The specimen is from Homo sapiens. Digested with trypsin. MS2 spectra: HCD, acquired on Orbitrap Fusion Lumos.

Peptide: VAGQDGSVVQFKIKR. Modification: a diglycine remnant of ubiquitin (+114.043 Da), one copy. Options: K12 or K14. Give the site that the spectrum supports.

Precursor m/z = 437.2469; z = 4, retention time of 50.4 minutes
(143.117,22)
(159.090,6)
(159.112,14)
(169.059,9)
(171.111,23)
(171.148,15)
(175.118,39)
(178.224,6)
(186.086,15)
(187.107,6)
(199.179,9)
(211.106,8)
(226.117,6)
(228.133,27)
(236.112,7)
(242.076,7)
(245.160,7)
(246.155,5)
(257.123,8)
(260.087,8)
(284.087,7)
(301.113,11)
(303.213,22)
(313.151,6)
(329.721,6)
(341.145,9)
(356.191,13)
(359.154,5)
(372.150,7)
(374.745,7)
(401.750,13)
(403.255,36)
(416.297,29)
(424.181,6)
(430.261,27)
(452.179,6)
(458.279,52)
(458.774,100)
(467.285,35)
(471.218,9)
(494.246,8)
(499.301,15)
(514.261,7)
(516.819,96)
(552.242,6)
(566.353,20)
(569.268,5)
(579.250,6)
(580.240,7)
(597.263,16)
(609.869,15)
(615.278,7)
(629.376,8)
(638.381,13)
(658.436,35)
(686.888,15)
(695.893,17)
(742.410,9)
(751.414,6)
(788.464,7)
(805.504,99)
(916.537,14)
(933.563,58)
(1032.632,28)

The modification lies on K12, hence VAGQDGSVVQFK(+114.04)IKR. The site that agrees with y2 at 303.213 and y3 at 416.297 is K12 and not K14.

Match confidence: 99%
Assigned peaks: 458.774: y6-NH3(2+); 805.504: y5; 516.819: y7(2+); 933.563: y6; 175.118: y1; 403.255: y5(2+); 467.285: y6(2+); 658.436: y4; 416.297: y3; 1032.632: y7; 228.133: b3; 171.111: b2; 143.117: a2; 303.213: y2; 566.353: y8(2+); 695.893: y11(2+); 597.263: b7-H2O; 186.086: internal-GQ; 686.888: y11-H2O(2+); 609.869: y9(2+); 159.112: internal-SV-CO; 916.537: y6-NH3; 638.381: y10(2+); 356.191: b4; 301.113: internal-GQD; 471.218: b5; 257.123: internal-AGQ; 629.376: y10-H2O(2+); 260.087: internal-DGS; 372.150: internal-AGQD; 615.278: b7; 242.076: internal-DGS-H2O; 187.107: internal-SV; 329.721: y4(2+); 751.414: y12-NH3(2+); 359.154: internal-DGSV